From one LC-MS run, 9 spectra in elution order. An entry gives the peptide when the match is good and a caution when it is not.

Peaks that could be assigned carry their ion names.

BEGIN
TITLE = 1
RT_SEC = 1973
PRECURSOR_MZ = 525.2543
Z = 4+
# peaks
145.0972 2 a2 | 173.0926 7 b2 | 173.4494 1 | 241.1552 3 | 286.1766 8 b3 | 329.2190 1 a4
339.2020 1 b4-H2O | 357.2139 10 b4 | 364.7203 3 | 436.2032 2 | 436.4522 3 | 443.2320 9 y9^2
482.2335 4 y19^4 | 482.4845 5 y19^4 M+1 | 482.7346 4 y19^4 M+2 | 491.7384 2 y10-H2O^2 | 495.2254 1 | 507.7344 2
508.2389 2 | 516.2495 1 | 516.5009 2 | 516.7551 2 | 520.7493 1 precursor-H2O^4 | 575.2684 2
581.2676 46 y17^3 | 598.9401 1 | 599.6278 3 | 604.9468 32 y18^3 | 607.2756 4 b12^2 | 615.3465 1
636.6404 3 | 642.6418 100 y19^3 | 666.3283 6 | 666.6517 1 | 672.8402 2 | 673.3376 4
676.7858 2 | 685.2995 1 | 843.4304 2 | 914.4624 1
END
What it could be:
1) TALAPGNDRN[+0.9840]SDTHGTLGSGR [0.45]
2) TALAPGN[+0.9840]DRNSDTHGTLGSGR [0.40]
Protein match: MAP/microtubule affinity-regulating kinase 4 (Mark4, Q8CIP4)
Precursor neutral mass: 2096.988 Da

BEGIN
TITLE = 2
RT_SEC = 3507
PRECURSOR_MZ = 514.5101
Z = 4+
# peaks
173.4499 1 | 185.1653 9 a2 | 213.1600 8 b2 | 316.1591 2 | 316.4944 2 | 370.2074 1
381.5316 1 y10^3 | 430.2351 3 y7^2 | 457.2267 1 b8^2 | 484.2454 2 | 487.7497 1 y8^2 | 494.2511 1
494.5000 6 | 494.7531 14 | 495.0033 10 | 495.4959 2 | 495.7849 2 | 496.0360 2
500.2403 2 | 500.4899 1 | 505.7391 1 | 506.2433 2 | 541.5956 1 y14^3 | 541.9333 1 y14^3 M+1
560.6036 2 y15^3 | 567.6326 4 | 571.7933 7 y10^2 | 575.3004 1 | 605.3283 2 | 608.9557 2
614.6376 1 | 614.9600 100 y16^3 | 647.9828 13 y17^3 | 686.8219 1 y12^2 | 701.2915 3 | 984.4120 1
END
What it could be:
1) IVYGHLDDPAN[+0.9840]QEIERGK [0.85]
Formula: C89H139N25O31
Precursor mass error: +2.1 ppm
Matched intensity: 70%
Protein match: Aconitate hydratase, mitochondrial (Aco2, Q99KI0)
Precursor neutral mass: 2054.011 Da
Stretches of unproven order: H5-L6, P9-A10, Q12-K18

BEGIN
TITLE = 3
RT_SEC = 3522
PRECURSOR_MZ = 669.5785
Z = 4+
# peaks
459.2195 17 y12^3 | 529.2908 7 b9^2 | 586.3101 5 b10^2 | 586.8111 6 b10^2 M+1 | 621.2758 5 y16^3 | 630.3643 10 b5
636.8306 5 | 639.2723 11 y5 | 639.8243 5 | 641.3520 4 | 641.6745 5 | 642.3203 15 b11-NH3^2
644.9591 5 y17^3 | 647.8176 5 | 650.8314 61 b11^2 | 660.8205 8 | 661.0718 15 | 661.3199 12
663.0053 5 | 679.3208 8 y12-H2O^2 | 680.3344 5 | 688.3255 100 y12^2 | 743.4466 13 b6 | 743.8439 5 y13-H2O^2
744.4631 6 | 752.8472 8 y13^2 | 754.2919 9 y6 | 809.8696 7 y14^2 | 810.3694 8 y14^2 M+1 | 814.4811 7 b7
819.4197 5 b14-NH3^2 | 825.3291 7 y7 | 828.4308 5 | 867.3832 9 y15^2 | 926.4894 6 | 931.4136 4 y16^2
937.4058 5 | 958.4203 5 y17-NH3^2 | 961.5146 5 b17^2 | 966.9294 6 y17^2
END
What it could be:
1) KPYQLIAQDNEPEKPVADS[+27.9949]ETKM[+15.9949] [0.20]
2) KPYQLIAQDNEPEKPVADSET[+27.9949]KM[+15.9949] [0.15]
Precursor neutral mass: 2674.285 Da

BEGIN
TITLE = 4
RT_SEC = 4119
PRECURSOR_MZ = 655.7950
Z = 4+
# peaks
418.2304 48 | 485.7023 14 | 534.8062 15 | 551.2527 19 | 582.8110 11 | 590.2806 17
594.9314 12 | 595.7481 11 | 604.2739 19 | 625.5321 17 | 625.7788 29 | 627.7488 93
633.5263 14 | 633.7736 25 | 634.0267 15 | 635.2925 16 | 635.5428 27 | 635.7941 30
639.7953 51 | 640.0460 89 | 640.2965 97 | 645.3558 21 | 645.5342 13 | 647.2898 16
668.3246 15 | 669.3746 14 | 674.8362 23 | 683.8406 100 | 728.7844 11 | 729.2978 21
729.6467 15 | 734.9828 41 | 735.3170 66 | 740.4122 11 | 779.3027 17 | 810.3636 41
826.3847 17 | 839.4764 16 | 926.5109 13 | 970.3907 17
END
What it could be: no peptide assigned
Precursor neutral mass: 2619.151 Da

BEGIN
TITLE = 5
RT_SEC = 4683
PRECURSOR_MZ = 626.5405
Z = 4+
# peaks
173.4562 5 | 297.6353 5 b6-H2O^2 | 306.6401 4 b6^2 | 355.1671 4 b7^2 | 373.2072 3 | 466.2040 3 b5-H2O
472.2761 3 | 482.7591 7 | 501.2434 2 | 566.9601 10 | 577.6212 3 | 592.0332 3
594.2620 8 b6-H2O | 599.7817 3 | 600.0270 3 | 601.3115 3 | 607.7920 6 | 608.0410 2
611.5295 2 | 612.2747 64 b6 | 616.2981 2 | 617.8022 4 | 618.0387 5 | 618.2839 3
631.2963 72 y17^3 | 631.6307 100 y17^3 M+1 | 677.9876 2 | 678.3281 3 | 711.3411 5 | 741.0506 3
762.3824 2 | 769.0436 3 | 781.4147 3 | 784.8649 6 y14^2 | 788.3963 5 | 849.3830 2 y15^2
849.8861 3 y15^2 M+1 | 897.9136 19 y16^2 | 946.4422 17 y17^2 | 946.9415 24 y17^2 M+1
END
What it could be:
1) AHSSTQPPEFDSGVETFSVHTDK [0.60]
Precursor neutral mass: 2502.133 Da

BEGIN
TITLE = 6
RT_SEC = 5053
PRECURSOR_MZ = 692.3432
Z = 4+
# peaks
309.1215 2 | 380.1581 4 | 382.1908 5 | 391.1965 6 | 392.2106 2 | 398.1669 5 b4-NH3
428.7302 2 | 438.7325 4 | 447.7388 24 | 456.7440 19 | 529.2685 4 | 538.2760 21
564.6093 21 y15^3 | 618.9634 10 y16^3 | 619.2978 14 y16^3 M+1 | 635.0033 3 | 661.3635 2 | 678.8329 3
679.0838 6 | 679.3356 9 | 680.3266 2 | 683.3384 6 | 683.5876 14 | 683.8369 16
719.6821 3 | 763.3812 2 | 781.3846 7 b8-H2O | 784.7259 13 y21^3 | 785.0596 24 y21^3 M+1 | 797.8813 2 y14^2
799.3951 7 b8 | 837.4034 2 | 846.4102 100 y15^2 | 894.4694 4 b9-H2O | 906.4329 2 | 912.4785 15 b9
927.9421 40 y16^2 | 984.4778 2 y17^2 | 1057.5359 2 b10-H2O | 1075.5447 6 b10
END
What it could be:
1) QQSAPVSTLYPSTSN[+0.9840]LLTNHQHEGR [0.80]
Precursor neutral mass: 2765.344 Da

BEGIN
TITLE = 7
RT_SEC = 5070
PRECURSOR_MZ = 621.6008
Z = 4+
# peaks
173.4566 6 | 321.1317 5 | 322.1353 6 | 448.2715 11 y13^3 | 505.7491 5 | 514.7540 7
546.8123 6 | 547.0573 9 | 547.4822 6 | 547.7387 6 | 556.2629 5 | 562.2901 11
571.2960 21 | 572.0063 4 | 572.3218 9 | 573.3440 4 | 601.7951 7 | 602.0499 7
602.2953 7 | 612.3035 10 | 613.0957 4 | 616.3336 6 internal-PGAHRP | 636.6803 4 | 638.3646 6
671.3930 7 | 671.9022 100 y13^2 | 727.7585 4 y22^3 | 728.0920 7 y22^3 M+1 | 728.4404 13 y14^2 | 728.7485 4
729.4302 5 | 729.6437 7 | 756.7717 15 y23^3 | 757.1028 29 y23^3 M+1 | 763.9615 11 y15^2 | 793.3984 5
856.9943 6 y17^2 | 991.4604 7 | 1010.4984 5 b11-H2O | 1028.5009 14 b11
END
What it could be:
1) NTSGLVAQGEALPIPGAHRPGLVTK [0.90]
Formula: C109H183N33O33
Precursor mass error: +3.4 ppm
Matched intensity: 54%
Protein match: Cytosolic 10-formyltetrahydrofolate dehydrogenase (Aldh1l1, Q8R0Y6)
Precursor neutral mass: 2482.374 Da
Stretches of unproven order: N1-T2, G4-Q8, G9-E10, P13-K25

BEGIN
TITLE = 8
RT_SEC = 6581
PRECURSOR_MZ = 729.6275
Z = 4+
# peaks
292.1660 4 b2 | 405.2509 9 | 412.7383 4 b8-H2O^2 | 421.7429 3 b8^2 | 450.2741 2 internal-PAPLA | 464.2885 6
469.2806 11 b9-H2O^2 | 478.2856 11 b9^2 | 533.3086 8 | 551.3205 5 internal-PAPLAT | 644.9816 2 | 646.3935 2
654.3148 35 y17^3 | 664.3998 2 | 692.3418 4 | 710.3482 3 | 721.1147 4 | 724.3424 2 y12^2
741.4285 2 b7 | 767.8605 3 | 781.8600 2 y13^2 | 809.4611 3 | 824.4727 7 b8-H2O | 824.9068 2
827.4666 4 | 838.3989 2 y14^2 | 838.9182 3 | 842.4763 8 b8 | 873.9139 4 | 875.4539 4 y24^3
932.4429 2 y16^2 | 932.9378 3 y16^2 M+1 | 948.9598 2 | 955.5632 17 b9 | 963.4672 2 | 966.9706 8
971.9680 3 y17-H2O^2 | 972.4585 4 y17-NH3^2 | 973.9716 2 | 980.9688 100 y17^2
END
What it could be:
1) YKPAPLATLPSTLDPAEYDVS[+27.9949]PETRR [0.15]
2) YKPAPLATLPSTLDPAEYDVSPET[+27.9949]RR [0.15]
Precursor neutral mass: 2914.481 Da

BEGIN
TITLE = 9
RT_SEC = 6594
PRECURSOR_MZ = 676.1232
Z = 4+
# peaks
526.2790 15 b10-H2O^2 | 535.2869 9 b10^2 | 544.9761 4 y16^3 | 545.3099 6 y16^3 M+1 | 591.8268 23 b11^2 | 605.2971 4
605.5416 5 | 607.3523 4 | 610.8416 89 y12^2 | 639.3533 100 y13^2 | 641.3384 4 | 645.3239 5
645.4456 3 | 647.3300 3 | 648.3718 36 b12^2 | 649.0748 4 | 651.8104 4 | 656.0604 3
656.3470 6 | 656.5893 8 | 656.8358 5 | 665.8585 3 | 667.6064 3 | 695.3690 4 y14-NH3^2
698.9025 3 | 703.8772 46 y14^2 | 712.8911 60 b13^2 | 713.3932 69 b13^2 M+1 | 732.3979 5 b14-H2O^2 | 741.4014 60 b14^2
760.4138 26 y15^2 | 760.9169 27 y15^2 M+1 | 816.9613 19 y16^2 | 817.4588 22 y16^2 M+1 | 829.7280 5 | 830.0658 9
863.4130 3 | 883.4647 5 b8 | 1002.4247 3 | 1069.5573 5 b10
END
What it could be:
1) NSDRTPLVSVLLEGPPHSGKTALAAK[+43.0058] [0.35]
Precursor neutral mass: 2700.464 Da

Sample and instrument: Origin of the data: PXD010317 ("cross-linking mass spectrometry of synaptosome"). The sample originates from Mus musculus. Synaptosomes/microsomes isolated by sucrose-gradient centrifugation, cross-linked with 1 mM DSSO, reduced, alkylated, Lys-C/trypsin digested, SCX fractionated; C18 reversed-phase LC on Orbitrap with CID-MS2-MS3-ETD-MS2 acquisition. Experimental condition: run type: fraction series; strain: C57BL/6; material: cerebellum; extract: synaptosome fraction; treatment: DSSO cross-linking; fraction: SCX fraction 17. For digestion, trypsin was used. Which instrument and fragmentation? LTQ Orbitrap Elite and CID.